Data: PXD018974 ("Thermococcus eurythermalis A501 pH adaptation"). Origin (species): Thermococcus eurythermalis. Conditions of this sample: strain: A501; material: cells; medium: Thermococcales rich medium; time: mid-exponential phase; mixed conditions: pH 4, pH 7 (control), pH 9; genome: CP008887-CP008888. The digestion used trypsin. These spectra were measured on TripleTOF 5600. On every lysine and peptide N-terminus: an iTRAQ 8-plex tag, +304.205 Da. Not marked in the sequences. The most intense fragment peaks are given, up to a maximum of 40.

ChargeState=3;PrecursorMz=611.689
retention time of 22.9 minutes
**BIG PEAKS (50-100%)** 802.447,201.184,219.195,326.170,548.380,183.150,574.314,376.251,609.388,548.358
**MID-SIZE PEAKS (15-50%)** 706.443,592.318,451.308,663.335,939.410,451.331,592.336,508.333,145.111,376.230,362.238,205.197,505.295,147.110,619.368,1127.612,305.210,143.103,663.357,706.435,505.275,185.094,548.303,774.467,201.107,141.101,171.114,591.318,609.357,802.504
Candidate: AESPLPLDPTGK (confidence 99%)
PTMs: only the fixed ones | Elemental formula: C68[13C]14H137N19[15N]2O25 | Calculated monoisotopic mass: 1832.0505 Da | Backbone bonds with an ion: 8 of 11 | Protein match: Aspartate--tRNA(Asp) ligase (aspC, A0A097QUB1) | Position in protein: 101-112 | Protein's organism: Thermococcus eurythermalis | Neutral mass: 1832.045 Da
Ion assignments:
305.210: cleaved tag
326.170: internal PLD
376.251: b1
451.308: y1
505.295: b2
508.333: y2
574.314: b3-H2O
592.318: b3
592.336: y3-NH3
609.388: y3
706.443: y4
774.467: a5
802.447: b5
1127.612: b8